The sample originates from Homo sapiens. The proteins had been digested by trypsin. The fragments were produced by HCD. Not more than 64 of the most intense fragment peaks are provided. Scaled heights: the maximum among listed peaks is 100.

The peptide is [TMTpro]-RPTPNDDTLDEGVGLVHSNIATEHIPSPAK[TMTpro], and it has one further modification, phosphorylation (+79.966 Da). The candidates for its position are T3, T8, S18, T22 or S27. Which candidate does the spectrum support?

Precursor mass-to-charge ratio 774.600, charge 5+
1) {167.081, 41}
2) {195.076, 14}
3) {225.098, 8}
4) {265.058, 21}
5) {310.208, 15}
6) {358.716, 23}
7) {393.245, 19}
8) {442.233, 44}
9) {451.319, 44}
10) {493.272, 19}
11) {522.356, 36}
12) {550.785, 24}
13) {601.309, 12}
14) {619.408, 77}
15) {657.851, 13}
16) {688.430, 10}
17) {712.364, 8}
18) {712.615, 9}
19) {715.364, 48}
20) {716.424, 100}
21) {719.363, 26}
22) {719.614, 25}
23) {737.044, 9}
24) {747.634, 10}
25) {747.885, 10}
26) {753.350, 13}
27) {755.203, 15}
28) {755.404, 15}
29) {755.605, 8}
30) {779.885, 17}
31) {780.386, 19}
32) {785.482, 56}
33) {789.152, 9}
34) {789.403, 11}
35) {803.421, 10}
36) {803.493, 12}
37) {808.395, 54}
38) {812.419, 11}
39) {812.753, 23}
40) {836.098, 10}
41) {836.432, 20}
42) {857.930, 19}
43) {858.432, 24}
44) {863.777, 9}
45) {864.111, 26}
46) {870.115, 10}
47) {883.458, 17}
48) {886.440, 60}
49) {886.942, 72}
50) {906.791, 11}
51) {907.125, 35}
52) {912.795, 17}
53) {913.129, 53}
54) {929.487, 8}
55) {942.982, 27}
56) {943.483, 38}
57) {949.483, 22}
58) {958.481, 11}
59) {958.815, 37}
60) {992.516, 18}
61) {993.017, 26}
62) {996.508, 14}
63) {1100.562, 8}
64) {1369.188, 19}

Answer: S27 ([TMTpro]-RPTPNDDTLDEGVGLVHSNIATEHIPS[Phospho]PAK[TMTpro]). Agreement with y5++ at 442.233, y5 at 883.458 and b23+++ at 912.795 is found for S27 but not for T22. The assignment to S27 agrees with y5++ at 442.233, y5 at 883.458 and b23+++ at 912.795, while the assignment to S18 does not. Checked against b10++ at 715.364, b12++ at 808.395 and b14++ at 886.440: S27 fits, no fit for T8.

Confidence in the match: almost certain
Fragment ions: int HS at 225.098, int PS[Phospho] at 265.058, y3++ at 310.208, y5-H3PO4++ at 393.245, y5++ at 442.233, y1 at 451.319, b6++ at 493.272, y2 at 522.356, b7++ at 550.785, b8++ at 601.309, y3 at 619.408, b9++ at 657.851, y4-H3PO4 at 688.430, b10++ at 715.364, b11++ at 779.885, b11++ M+1 at 780.386, y5-H3PO4 at 785.482, b12++ at 808.395, b20+++ at 812.419, b20+++ M+1 at 812.753, b21+++ at 836.098, b21+++ M+1 at 836.432, b13++ at 857.930, b13++ M+1 at 858.432, y5 at 883.458, b14++ at 886.440, b14++ M+1 at 886.942, b23+++ at 912.795, b23+++ M+1 at 913.129, b15++ at 942.982, y14++ at 943.483, b24+++ at 958.481, b24+++ M+1 at 958.815, b16++ at 992.516, y15++ at 993.017, b7 at 1100.562